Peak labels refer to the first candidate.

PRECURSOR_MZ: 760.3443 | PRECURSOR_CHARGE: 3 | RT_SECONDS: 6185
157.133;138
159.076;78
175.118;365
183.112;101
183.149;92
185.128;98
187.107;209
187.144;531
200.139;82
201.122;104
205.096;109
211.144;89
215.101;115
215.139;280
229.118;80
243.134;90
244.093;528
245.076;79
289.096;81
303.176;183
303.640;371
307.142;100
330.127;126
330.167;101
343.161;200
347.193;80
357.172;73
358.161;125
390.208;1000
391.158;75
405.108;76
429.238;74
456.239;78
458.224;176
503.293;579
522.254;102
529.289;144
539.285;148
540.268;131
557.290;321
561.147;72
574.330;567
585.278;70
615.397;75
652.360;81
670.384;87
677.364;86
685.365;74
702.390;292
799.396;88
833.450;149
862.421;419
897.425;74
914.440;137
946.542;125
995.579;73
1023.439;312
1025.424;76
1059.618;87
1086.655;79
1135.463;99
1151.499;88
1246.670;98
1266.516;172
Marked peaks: 157.133 is AL-CO internal, 175.118 is y1, 183.112 is LS-H2O internal, 185.128 is AL internal, 187.107 is DV-CO internal, 187.144 is a2, 201.122 is LS internal, 215.101 is DV internal, 215.139 is b2, 229.118 is LD internal, 243.134 is LE internal, 244.093 is DQ internal, 245.076 is ED internal, 289.096 is C[Carbamidomethyl]Q internal, 303.176 is y2, 330.127 is DVD internal, 330.167 is b3, 343.161 is DQV internal, 358.161 is LED internal, 390.208 is y3, 405.108 is DQ[Deamidated]C[Carbamidomethyl] internal, 458.224 is b4, 503.293 is y4, 539.285 is b5-H2O, 540.268 is b5-NH3, 557.290 is b5, 574.330 is y5, 652.360 is b6-H2O, 670.384 is b6, 685.365 is y6-NH3, 702.390 is y6, 862.421 is y7, 897.425 is b8-NH3, 914.440 is b8, 1151.499 is y9, 1266.516 is y10
What it could be:
* TLDQVLEDVDQ[Deamidated]C[Carbamidomethyl]C[Carbamidomethyl]QALSQR, probability 0.90
Modified residues: deamidation on Q11, carbamidomethylation on C12 and carbamidomethylation on C13
Molecular formula: C91H151N27O37S2
Mass error: -4.2 ppm
Bonds covered: 15 of 18
Species: Homo sapiens
Measured neutral mass: 2278.011 Da

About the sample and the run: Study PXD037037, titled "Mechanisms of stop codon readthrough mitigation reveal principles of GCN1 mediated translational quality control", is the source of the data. Species listed for the study: Caenorhabditis elegans and Homo sapiens. enzyme=trypsin. Mass spectrometer: Q Exactive HF. Fragmentation method: HCD.